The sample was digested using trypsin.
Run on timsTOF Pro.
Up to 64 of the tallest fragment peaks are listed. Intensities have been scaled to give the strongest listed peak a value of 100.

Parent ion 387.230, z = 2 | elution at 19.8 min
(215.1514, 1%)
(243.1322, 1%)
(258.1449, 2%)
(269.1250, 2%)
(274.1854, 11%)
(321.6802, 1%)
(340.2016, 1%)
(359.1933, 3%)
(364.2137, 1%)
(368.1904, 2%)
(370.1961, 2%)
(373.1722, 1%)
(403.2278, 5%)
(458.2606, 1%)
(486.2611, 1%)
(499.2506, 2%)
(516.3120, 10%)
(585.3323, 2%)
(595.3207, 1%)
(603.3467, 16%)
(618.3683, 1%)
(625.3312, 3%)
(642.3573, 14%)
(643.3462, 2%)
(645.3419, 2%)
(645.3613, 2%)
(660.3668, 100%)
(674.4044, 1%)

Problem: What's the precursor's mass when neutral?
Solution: Mass (neutral) 772.445 Da, computed as (m/z − 1.00728) × 2.

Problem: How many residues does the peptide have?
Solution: Number of residues: 7.

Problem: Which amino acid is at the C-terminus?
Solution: R = arginine.

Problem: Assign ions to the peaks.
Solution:
y2	274.1854
y3	403.2278
y4	516.3120
y5	603.3467
y6	660.3668
b3	258.1449
y5-H2O	585.3323
y6-H2O	642.3573
y6-NH3	643.3462
y6-H2O++	321.6802
int LE	243.1322

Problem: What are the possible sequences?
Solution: IGSLEVR
How sure: very high
Not ruled out: none found

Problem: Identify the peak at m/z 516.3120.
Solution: What appears at m/z 516.3120 is y4, namely the last 4 residues (LEVR), charge 1+.

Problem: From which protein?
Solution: L-ornithine N(alpha)-acyltransferase (olsB, Q2YNY9), residues 23 to 29.